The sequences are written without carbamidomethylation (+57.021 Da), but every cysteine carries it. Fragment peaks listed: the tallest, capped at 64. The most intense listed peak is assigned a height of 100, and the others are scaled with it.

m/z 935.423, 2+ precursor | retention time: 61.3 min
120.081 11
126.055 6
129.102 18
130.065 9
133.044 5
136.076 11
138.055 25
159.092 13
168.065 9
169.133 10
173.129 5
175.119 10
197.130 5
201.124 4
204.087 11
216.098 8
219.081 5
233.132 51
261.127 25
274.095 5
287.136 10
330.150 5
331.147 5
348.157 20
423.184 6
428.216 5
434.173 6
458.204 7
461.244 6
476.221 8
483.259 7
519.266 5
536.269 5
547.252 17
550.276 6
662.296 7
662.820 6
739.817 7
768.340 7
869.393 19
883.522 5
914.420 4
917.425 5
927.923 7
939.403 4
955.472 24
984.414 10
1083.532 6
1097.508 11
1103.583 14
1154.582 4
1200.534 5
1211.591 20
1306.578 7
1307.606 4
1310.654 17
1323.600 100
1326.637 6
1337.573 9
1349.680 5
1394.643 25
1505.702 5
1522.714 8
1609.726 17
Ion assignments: 175.119 y1 | 550.276 y4 | 768.340 y6 | 869.393 y7 | 984.414 y8 | 1097.508 y9 | 1323.600 y11 | 662.296 y11^2 | 1394.643 y12 | 1522.714 y13 | 1609.726 y14 | 261.127 b2 | 348.157 b3 | 476.221 b4 | 547.252 b5 | 1306.578 y11-NH3 | 197.130 b2-CH4SO | 330.150 b3-H2O | 458.204 b4-H2O | 483.259 b5-CH4SO | 233.132 a2 | 173.129 internal IS-CO | 201.124 internal IS | 216.098 internal SQ | 219.081 internal AM(+15.99) | 287.136 internal SQA | 434.173 internal TAM(+15.99)N | 120.081 imm F
First choice: M(+15.99)ISQAPELDTAM(+15.99)NFNR, 99%
Molecular formula: C77H124N22O28S2 | Bond coverage: 10 of 15 | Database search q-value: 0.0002 | Taxon: Dicentrarchus labrax | Observed mass: 1868.831 Da

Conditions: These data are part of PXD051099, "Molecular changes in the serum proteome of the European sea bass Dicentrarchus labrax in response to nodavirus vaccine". Species sampled: Dicentrarchus labrax. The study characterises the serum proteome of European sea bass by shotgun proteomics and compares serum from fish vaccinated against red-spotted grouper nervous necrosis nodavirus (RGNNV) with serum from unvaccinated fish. Conditions of this sample: material: blood serum. Cleaved with trypsin. Spectra from Orbitrap Exploris 480.